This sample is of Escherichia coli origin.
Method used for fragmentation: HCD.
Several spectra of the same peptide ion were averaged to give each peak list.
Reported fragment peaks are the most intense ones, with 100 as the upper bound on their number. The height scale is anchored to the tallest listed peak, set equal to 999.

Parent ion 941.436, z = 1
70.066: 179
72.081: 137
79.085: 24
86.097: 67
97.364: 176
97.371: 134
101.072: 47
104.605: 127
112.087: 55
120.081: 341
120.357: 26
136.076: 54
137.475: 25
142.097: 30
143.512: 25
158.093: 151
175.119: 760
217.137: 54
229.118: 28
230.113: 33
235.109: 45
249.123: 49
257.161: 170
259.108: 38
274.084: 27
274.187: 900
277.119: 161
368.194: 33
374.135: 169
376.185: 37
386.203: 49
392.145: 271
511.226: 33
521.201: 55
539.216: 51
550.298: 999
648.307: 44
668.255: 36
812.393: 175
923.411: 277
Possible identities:
- EFDFEVR | confident
Mods: none
Elemental formula: C43H60N10O14
Calculated mass: 940.4290 Da
Cleavages seen: 6 of 6
Source protein: Serine--tRNA ligase (serS, P0A8L1)
Location: 131-137
Organism: Escherichia coli
Order not shown by the fragments: none
Peak labels: {"72.081": "immonium V", "112.087": "immonium R-NH3", "120.081": "immonium F", "175.119": "y1+", "229.118": "internal-EV", "249.123": "a2+", "274.187": "y2+", "277.119": "b2+", "376.185": "internal-FEV", "392.145": "b3+", "511.226": "a4+", "521.201": "b4-H2O+", "539.216": "b4+", "550.298": "y4+", "668.255": "b5+", "812.393": "y6+"}